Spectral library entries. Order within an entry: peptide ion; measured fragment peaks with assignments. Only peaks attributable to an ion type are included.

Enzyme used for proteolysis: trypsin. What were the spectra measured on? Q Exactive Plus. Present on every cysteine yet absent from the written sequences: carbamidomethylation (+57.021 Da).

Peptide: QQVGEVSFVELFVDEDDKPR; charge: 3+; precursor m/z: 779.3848
• 175.119 -> 147 <y1>
• 240.097 -> 463 <b2-NH3>
• 257.123 -> 224 <b2>
• 272.171 -> 209 <y2>
• 286.139 -> 185 <VGE internal>
• 396.186 -> 139 <b4-NH3>
• 400.265 -> 240 <y3>
• 759.365 -> 171 <y6>
• 773.379 -> 259 <precursor-H2O^3+>
• 773.712 -> 459 <precursor-NH3^3+>
• 857.429 -> 183 <b8-H2O>
• 874.383 -> 521 <y7>
• 973.462 -> 747 <y8>
• 990.979 -> 407 <y17^2+>
• 1040.509 -> 163 <y18^2+>
• 1085.528 -> 171 <b10-H2O>
• 1120.525 -> 1000 <y9>
• 1233.621 -> 270 <y10>
• 1362.651 -> 507 <y11>
How sure: 0.99

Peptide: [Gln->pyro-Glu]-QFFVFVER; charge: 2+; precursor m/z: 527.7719
• 120.081 -> 1000 <imm(F)>
• 175.118 -> 104 <y1>
• 304.162 -> 93 <y2>
• 403.228 -> 258 <y3>
• 406.176 -> 195 <b3>
• 550.299 -> 916 <y4>
• 649.362 -> 199 <y5>
• 796.435 -> 59 <y6>
How sure: 0.99

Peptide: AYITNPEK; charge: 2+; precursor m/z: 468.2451
• 70.066 -> 20 <imm(P)>
• 86.097 -> 282 <imm(L/I)>
• 129.102 -> 26 <y1-H2O>
• 136.076 -> 647 <imm(Y)>
• 147.112 -> 50 <y1>
• 207.112 -> 1000 <a2>
• 215.139 -> 21 <IT internal>
• 216.098 -> 21 <TN internal>
• 227.102 -> 63 <PE internal>
• 235.107 -> 315 <b2>
• 276.155 -> 21 <y2>
• 341.145 -> 18 <NPE internal>
• 348.192 -> 20 <b3>
• 355.197 -> 19 <y3-H2O>
• 373.207 -> 429 <y3>
• 442.194 -> 10 <TNPE internal>
• 470.226 -> 39 <y4-NH3>
• 487.250 -> 107 <y4>
• 588.298 -> 393 <y5>
• 683.369 -> 24 <y6-H2O>
• 701.381 -> 529 <y6>
• 864.444 -> 28 <y7>
How sure: 0.99

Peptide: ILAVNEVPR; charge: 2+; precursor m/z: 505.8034
• 70.066 -> 63 <imm(P)>
• 72.081 -> 234 <imm(V)>
• 86.097 -> 1000 <imm(L/I)>
• 87.056 -> 19 <imm(N)>
• 143.118 -> 79 <AV-CO internal>
• 157.133 -> 26 <LA-CO internal>
• 171.112 -> 35 <AV internal>
• 175.118 -> 50 <y1>
• 185.128 -> 39 <LA internal>
• 197.128 -> 26 <VP internal>
• 199.180 -> 549 <a2>
• 227.175 -> 390 <b2>
• 244.093 -> 20 <NE internal>
• 255.145 -> 58 <y2-NH3>
• 272.171 -> 127 <y2>
• 298.212 -> 163 <b3>
• 343.160 -> 23 <VNE internal>
• 357.201 -> 20 <y6^2+>
• 371.239 -> 98 <y3>
• 414.197 -> 30 <AVNE internal>
• 500.281 -> 81 <y4>
• 597.297 -> 26 <y5-NH3>
• 614.324 -> 310 <y5>
• 713.392 -> 242 <y6>
• 784.429 -> 821 <y7>
• 897.511 -> 122 <y8>
How sure: 0.99

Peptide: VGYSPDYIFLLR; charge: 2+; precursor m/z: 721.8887
• 120.080 -> 119 <imm(F)>
• 129.102 -> 135 <a2>
• 136.075 -> 782 <imm(Y)>
• 157.096 -> 91 <b2>
• 175.118 -> 126 <y1>
• 213.086 -> 94 <PD internal>
• 223.107 -> 92 <YS-CO internal>
• 251.101 -> 91 <YS internal>
• 308.124 -> 126 <GYS internal>
• 320.159 -> 141 <b3>
• 389.181 -> 56 <b4-H2O>
• 407.191 -> 105 <b4>
• 518.793 -> 210 <y8^2+>
• 548.354 -> 170 <y4>
• 553.305 -> 40 <y9-H2O^2+>
• 562.305 -> 38 <y9^2+>
• 661.437 -> 50 <y5>
• 824.501 -> 211 <y6>
• 939.526 -> 122 <y7>
• 1036.578 -> 1000 <y8>
• 1123.616 -> 343 <y9>
• 1343.683 -> 118 <y11>
How sure: 0.99